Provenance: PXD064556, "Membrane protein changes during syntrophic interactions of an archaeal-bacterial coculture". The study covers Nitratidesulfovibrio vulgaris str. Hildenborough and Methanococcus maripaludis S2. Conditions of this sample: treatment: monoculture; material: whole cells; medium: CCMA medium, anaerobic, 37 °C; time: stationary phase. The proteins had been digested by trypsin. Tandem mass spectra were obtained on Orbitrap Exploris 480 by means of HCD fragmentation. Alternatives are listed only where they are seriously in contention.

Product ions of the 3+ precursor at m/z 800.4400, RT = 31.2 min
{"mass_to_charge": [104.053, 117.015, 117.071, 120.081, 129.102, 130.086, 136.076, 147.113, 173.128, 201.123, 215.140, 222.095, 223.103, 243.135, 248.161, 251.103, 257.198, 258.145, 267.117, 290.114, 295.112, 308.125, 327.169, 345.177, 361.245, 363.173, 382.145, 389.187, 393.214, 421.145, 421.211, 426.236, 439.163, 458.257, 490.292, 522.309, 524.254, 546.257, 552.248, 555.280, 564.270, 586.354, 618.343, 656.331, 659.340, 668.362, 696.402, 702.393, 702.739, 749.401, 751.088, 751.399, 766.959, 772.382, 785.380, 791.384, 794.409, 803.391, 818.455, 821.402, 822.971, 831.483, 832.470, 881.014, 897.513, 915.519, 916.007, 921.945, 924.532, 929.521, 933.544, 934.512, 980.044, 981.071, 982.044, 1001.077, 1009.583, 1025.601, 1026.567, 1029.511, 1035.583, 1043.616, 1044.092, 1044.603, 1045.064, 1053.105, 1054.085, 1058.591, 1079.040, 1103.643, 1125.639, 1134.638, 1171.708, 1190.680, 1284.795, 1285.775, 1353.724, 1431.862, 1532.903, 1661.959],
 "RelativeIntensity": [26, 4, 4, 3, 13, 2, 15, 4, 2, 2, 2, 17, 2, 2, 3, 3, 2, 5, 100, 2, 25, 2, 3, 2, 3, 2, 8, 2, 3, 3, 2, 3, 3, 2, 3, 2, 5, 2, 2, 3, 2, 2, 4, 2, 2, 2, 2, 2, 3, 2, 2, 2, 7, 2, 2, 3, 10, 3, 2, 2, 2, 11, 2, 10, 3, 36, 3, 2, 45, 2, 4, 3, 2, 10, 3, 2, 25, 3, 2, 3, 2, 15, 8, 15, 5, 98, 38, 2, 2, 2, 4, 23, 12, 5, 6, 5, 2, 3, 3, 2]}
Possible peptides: {"MYSGLSVETFIKKPTVQELTK": "near certain, 99%"}
Formula: C109H179N25O33S; Monoisotopic mass: 2398.2818 Da; Precursor error: +6.8 ppm; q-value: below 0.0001; Source protein: Histidinol dehydrogenase (hisD, P60862); Protein positions: 373-393; Taxon: Methanococcus maripaludis
Identified fragments: 104.053 immonium M, 120.081 immonium F, 129.102 y1-H2O, 130.086 y1-NH3, 136.076 immonium Y, 147.113 y1, 173.128 int LS-CO, 201.123 int LS, 215.140 int LT, 243.135 int EL, 248.161 y2, 251.103 int YS, 257.198 int KK, 258.145 int SGL, 267.117 a2, 290.114 int YSG-H2O, 295.112 b2, 308.125 int YSG, 345.177 int SGLS, 361.245 y3, 382.145 b3, 421.211 int YSGL, 426.236 int PTVQ, 439.163 b4, 458.257 y8++, 490.292 y4, 522.309 y9++, 524.254 a5, 552.248 b5, 555.280 int PTVQE, 586.354 y10++, 618.343 y5, 668.362 int PTVQEL, 766.959 y13++, 818.455 y7, 822.971 y14-NH3++, 831.483 y14++, 881.014 y15++, 897.513 y8-H2O, 915.519 y8, 916.007 y16-NH3++, 924.532 y16++, 981.071 y17++, 1001.077 y18-NH3++, 1009.583 y18++, 1025.601 y9-H2O, 1043.616 y9, 1044.092 y19-H2O++, 1044.603 y19-NH3++, 1053.105 y19++, 1125.639 y20-H2O++, 1134.638 y20++, 1171.708 y10, 1284.795 y11, 1431.862 y12, 1532.903 y13, 1661.959 y14